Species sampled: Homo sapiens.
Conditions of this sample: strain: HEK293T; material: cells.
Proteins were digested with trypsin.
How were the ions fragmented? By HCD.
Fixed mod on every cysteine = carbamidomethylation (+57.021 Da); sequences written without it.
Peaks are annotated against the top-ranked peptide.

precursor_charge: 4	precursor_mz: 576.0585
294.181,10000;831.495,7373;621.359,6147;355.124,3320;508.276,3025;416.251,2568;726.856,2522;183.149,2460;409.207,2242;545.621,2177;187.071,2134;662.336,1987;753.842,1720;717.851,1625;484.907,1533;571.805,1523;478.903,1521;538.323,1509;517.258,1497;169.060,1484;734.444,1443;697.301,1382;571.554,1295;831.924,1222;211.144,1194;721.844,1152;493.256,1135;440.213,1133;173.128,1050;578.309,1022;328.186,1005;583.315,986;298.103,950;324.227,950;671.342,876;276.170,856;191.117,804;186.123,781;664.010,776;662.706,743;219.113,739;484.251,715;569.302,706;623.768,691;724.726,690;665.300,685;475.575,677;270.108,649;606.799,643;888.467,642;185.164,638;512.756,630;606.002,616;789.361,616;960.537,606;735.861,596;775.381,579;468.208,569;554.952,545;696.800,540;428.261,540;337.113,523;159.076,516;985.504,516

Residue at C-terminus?
Lysine, i.e. K.

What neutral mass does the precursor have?
Multiplying (m/z − 1.00728) by 4 gives a neutral mass of 2300.205 Da.

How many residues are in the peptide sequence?
Number of residues: 21.

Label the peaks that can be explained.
[(294.18, "y2"), (409.21, "y3"), (508.28, "y4"), (621.36, "y5"), (734.44, "y6"), (831.50, "y7"), (416.25, "y7^2"), (960.54, "y8"), (606.00, "y16^3"), (662.71, "y18^3"), (724.73, "y20^3"), (187.07, "b2"), (735.86, "b14^2"), (276.17, "y2-H2O"), (169.06, "b2-H2O"), (298.10, "b3-H2O"), (355.12, "b4-H2O"), (468.21, "b5-H2O"), (512.76, "b10-H2O^2"), (662.34, "b13-H2O^2"), (726.86, "b14-H2O^2"), (775.38, "b15-H2O^2"), (831.92, "b16-H2O^2"), (888.47, "b17-H2O^2"), (159.08, "a2"), (571.55, "precursor-H2O^4"), (571.81, "precursor-NH3^4"), (183.15, "int PI-CO"), (186.12, "int GK"), (211.14, "int PI"), (324.23, "int PIL"), (328.19, "int LVD"), (428.26, "int GKNK"), (538.32, "int PILVD")]

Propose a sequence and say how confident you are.
EGEGLGKNKEGNKEPILVDFK, 99%